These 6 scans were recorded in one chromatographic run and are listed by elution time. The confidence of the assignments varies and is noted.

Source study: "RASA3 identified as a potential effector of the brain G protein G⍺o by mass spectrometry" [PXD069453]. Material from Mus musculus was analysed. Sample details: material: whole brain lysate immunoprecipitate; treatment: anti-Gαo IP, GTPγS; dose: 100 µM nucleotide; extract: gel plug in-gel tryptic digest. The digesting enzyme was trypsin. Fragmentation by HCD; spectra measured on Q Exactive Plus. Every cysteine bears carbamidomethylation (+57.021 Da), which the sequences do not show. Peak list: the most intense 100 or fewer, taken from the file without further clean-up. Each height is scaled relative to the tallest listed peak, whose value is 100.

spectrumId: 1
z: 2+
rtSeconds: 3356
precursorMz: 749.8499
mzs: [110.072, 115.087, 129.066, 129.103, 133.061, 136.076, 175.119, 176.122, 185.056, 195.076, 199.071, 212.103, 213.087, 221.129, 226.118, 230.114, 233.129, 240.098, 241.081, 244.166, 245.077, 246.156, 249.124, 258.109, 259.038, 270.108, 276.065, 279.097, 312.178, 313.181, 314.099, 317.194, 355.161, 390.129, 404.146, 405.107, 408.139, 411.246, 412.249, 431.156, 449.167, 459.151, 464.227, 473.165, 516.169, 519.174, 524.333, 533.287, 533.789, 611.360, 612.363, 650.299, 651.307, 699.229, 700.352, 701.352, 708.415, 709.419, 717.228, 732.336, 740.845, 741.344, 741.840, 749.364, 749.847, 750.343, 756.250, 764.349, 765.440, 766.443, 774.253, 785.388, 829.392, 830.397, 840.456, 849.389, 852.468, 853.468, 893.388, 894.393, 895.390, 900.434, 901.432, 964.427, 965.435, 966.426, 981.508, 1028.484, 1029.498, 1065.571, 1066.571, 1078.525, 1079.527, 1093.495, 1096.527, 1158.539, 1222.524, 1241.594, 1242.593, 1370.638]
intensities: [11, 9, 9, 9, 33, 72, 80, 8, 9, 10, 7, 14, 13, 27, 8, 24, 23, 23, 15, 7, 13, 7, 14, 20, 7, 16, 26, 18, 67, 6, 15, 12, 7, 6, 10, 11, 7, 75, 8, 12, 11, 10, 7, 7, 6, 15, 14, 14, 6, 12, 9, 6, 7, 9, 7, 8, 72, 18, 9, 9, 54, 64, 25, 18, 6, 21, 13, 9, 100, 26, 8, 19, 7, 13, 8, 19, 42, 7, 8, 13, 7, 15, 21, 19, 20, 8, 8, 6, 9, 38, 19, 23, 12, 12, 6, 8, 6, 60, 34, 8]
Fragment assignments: 110.072 imm(H), 136.076 imm(Y), 175.119 y1+, 176.122 y1+ M+1, 230.114 a2+, 240.098 b2-H2O+, 241.081 b2-NH3+, 258.109 b2+, 312.178 y2+, 313.181 y2+ M+1, 314.099 int(D(-18.01)ES), 390.129 int(EYD(-18.01)), 404.146 b3-NH3+, 411.246 y3+, 412.249 y3+ M+1, 519.174 int(EYD(-18.01)E), 524.333 y4+, 611.360 y5+, 612.363 y5+ M+1, 708.415 y6+, 709.419 y6+ M+1, 717.228 b6-NH3+, 740.845 precursor-H2O++, 741.344 precursor-NH3++, 741.840 precursor-NH3++ M+1, 749.847 precursor++, 765.440 y7+, 766.443 y7+ M+1, 774.253 b7-NH3+, 852.468 y8+, 853.468 y8+ M+1, 981.508 y9+, 1078.525 y10+, 1079.527 y10+ M+1, 1241.594 y11+, 1242.593 y11+ M+1, 1370.638 y12+
Possible sequences:
  QEYD(-18.01)ESGPSIVHR (toss-up, 60%)
  QEYDE(-18.01)SGPSIVHR (long shot, 30%)
Too few site-determining ions to place the modification firmly.

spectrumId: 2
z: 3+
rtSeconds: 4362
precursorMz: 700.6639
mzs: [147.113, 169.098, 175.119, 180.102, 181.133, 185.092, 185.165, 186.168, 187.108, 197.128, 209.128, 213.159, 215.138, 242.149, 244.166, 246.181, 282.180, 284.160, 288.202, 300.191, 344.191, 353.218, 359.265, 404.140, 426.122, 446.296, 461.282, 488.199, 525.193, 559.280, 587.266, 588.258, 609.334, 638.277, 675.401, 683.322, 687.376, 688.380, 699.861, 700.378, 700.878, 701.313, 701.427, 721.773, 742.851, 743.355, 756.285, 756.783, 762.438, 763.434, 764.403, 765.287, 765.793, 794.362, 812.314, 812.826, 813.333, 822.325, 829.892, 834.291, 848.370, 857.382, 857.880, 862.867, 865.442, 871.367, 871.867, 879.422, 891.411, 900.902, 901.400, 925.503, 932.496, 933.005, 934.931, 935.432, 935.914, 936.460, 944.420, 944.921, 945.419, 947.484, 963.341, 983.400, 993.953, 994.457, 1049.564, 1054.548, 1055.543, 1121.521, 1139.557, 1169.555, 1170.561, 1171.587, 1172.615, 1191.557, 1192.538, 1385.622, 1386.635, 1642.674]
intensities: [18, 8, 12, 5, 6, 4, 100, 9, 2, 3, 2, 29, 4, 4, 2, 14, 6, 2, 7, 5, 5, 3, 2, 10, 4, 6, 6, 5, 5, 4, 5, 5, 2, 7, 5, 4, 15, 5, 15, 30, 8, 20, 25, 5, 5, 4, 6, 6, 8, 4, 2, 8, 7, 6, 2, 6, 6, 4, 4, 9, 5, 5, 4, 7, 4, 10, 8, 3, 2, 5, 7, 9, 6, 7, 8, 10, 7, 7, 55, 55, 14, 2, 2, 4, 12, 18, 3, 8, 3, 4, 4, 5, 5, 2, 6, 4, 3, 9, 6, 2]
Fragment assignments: 147.113 y1+, 169.098 int(VS-H2O), 185.165 a2+, 186.168 a2+ M+1, 187.108 int(VS), 213.159 b2+, 215.138 y4-NH3++, 246.181 y2+, 282.180 b3-H2O+, 300.191 b3+, 359.265 y3+, 426.122 int(SSND(+21.98)), 446.296 y4+, 588.258 b11++, 638.277 b6+, 675.401 y6+, 762.438 y7+, 763.434 y7+ M+1, 794.362 b8+, 848.370 y15-H2O++, 857.382 y15++, 857.880 y15++ M+1, 862.867 b16-NH3++, 871.367 b16++, 871.867 b16++ M+1, 900.902 y16++, 901.400 y16++ M+1, 925.503 y8+, 935.914 y17-NH3++, 944.420 y17++, 944.921 y17++ M+1, 945.419 y17++ M+2, 993.953 y18++, 994.457 y18++ M+1, 1054.548 y9+, 1055.543 y9+ M+1, 1169.555 y10+, 1170.561 y10+ M+1
Possible sequences:
  IVSSNDVGHDEYSTQSLVK plus a sodium ion in place of a proton (+21.982 Da), site not determined (very likely, 90%)

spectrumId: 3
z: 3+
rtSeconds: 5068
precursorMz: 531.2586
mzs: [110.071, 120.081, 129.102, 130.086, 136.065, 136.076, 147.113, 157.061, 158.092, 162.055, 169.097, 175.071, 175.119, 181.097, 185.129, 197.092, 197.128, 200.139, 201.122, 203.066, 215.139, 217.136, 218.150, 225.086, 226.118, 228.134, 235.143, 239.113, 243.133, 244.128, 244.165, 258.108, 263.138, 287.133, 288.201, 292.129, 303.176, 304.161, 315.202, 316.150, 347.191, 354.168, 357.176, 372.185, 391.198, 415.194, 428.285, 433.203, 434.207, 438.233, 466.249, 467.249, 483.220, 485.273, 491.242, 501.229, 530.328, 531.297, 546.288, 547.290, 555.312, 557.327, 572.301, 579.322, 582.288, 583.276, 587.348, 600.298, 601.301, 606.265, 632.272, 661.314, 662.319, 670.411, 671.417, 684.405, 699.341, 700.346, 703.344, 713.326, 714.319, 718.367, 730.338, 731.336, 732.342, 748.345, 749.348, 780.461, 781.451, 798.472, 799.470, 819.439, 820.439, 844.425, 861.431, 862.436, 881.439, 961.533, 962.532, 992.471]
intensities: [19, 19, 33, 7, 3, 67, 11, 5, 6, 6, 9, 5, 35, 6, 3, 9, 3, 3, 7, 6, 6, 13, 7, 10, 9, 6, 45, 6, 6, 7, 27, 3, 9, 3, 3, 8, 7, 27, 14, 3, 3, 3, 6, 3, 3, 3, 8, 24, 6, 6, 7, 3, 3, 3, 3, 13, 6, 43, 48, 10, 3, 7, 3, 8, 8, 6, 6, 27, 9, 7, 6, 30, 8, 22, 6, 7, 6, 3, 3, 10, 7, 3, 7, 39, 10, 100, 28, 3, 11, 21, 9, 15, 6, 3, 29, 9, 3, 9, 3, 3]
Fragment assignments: 158.092 y1-NH3+, 175.071 int(SD-CO), 175.119 y1+, 201.122 int(IS), 203.066 int(SD), 215.139 int(LE-CO), 226.118 b2-H2O+, 243.133 int(LE), 244.128 b2+, 258.108 int(QE), 287.133 y2-NH3+, 304.161 y2+, 316.150 int(ISD), 357.176 int(QEV), 372.185 b3+, 415.194 y3-H2O+, 433.203 y3+, 434.207 y3+ M+1, 483.220 b4-H2O+, 485.273 int(KQEV), 501.229 b4+, 546.288 y4+, 547.290 y4+ M+1, 572.301 a5+, 582.288 b5-H2O+, 583.276 b5-NH3+, 600.298 b5+, 601.301 b5+ M+1, 661.314 y5+, 662.319 y5+ M+1, 703.344 a6+, 713.326 b6-H2O+, 714.319 b6-NH3+, 730.338 y6-H2O+, 731.336 b6+, 732.342 b6+ M+1, 748.345 y6+, 749.348 y6+ M+1, 844.425 b7+, 861.431 y7+, 862.436 y7+ M+1, 992.471 y8+
Possible sequences:
  N(+0.98)KQEVMISDLEER (very likely, 90%)
  NKQ(+0.98)EVMISDLEER (long shot, 5%)
Too few site-determining ions to place the modification firmly.

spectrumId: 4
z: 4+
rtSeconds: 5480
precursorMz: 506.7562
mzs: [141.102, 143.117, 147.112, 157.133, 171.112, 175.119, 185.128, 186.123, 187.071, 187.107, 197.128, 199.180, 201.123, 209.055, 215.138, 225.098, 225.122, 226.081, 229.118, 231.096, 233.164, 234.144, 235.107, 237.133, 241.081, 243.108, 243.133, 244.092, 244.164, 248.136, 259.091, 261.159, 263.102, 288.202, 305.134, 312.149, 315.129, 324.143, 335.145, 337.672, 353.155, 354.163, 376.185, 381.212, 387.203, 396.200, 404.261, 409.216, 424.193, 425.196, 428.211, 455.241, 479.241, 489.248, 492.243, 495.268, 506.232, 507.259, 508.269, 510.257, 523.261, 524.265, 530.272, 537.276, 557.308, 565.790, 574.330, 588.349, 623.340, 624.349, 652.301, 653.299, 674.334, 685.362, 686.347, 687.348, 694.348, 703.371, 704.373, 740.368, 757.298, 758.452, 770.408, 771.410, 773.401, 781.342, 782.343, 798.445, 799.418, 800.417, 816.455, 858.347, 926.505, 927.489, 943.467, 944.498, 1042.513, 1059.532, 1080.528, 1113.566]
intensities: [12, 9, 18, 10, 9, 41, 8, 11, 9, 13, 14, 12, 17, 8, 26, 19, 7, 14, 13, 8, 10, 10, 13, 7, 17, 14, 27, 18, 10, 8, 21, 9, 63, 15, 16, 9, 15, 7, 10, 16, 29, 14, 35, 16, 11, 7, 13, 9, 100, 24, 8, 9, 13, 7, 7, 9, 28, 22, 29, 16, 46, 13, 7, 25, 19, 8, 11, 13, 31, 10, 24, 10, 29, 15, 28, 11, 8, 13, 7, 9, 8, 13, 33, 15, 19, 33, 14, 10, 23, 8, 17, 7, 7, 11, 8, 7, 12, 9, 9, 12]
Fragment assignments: none
Possible sequences: not identified

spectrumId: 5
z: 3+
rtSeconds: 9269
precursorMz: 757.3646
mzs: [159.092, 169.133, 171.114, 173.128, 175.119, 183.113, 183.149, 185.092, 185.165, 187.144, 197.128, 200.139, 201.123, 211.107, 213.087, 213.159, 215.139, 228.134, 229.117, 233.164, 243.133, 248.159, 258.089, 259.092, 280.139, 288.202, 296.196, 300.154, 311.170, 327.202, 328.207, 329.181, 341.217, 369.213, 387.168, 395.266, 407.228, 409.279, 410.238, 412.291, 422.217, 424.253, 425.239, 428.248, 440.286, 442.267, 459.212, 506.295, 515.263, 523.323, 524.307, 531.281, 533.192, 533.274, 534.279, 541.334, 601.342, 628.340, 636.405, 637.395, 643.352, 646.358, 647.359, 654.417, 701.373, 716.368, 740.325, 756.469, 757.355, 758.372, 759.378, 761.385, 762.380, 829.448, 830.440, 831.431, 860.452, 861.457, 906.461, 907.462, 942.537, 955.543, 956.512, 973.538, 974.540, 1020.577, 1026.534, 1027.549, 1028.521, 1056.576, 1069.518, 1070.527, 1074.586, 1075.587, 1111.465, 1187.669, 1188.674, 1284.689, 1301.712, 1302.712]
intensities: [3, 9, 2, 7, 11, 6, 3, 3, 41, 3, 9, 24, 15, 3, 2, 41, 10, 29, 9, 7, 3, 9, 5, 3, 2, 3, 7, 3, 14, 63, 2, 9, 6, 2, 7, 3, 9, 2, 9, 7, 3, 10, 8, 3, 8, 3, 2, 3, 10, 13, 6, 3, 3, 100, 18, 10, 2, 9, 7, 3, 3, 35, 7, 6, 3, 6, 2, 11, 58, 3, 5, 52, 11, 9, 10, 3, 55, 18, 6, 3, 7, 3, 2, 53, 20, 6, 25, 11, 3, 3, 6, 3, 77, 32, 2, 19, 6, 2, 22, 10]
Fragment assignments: none
Possible sequences: none found

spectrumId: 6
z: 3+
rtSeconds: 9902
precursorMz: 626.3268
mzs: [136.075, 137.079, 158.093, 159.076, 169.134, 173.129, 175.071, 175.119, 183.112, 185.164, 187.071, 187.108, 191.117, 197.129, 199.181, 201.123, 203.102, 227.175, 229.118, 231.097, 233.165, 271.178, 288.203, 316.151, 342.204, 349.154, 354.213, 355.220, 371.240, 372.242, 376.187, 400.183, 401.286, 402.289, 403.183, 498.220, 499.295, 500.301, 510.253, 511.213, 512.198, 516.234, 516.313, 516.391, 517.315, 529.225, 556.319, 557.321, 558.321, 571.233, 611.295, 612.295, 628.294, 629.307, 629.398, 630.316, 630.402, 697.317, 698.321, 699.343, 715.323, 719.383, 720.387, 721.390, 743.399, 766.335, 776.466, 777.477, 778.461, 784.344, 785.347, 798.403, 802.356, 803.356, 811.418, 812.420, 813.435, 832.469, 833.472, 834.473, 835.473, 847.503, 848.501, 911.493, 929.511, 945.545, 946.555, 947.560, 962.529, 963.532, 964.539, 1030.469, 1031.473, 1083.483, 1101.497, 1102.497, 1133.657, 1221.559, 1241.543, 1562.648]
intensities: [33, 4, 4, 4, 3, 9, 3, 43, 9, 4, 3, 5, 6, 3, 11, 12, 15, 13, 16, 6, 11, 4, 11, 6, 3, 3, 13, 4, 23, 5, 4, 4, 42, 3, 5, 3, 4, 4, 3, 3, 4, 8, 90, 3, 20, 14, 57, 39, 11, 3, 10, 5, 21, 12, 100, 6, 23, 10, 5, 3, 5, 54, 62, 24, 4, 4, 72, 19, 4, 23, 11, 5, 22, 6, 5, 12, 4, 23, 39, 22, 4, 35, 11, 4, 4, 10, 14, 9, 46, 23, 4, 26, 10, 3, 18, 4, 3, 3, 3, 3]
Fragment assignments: 158.093 y1-NH3+, 159.076 int(DA-CO), 173.129 int(SL-CO), 175.071 int(SS), 175.119 y1+, 183.112 int(SL-H2O), 187.071 int(DA), 187.108 int(VS), 199.181 int(LI-CO), 201.123 int(SL), 227.175 int(LI), 229.118 int(EV), 271.178 y2-NH3+, 288.203 y2+, 316.151 int(EVS), 342.204 int(LDL), 376.187 int(FLD), 400.183 b3+, 401.286 y3+, 402.289 y3+ M+1, 403.183 int(EVSS), 511.213 b4-H2O+, 512.198 b4-NH3+, 516.313 y4+, 517.315 y4+ M+1, 529.225 b4+, 628.294 b5+, 629.398 y5+, 630.402 y5+ M+1, 697.317 b6-H2O+, 698.321 b6-H2O+ M+1, 715.323 b6+, 776.466 y6+, 784.344 b7-H2O+, 785.347 b7-H2O+ M+1, 802.356 b7+, 803.356 b7+ M+1, 847.503 y7+, 848.501 y7+ M+1, 962.529 y8+, 963.532 y8+ M+1, 964.539 y8+ M+2, 1030.469 b9+, 1031.473 b9+ M+1, 1101.497 b10+, 1102.497 b10+ M+1
Possible sequences:
  (+42.01)-KNDEVSSLDAFLDLIR (likely, 75%)
  something unlisted (long shot, 25%)